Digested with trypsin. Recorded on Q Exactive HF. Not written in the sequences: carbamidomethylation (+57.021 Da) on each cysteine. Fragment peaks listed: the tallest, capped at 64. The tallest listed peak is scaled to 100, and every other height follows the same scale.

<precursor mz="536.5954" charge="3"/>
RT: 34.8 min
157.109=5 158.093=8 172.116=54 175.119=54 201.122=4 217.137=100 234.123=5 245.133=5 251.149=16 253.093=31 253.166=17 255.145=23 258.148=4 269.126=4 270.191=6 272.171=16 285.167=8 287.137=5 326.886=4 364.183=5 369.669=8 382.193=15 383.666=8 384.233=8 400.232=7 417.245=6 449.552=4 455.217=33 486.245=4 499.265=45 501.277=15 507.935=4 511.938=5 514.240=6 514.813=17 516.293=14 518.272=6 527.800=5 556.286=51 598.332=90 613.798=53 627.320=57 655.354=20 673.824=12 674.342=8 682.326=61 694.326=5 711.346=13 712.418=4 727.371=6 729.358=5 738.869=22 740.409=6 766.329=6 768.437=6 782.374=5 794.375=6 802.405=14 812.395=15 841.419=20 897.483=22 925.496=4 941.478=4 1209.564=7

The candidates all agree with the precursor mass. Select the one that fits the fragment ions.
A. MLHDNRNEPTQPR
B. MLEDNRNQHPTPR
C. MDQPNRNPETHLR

MLHDNRNEPTQPR (A).

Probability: 99%
Peak annotations: 157.11 [y1-H2O+]; 158.09 [y1-NH3+]; 175.12 [y1+]; 217.14 [a2+]; 245.13 [b2+]; 251.15 [internal-LH]; 253.09 [internal-HD]; 255.15 [y2-NH3+]; 272.17 [y2+]; 364.18 [b3-H2O+]; 382.19 [b3+]; 400.23 [y3+]; 455.22 [y11+++]; 499.27 [y8++]; 501.28 [y4+]; 514.24 [internal-NRNE]; 556.29 [y9++]; 598.33 [y5+]; 613.80 [y10++]; 673.82 [y11-NH3++]; 682.33 [y11++]; 727.37 [y6+]; 738.87 [y12++]; 841.42 [y7+]; 1209.56 [y10-NH3+]